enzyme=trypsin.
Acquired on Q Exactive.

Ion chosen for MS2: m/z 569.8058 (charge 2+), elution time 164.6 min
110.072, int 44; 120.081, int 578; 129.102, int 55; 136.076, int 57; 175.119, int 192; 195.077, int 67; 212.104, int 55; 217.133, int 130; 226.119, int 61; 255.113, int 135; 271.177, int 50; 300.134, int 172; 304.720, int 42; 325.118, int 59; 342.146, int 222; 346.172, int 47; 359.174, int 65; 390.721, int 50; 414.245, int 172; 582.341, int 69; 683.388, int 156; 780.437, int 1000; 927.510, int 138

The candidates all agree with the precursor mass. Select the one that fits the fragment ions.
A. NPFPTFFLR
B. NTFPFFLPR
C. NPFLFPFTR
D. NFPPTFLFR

A

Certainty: 0.99
Fragment ions: 175.119: y1, 582.341: y4, 683.388: y5, 780.437: y6, 390.721: y6^2, 927.510: y7, 212.104: b2, 359.174: b3, 271.177: y2-NH3, 195.077: b2-NH3, 342.146: b3-NH3, 120.081: immonium F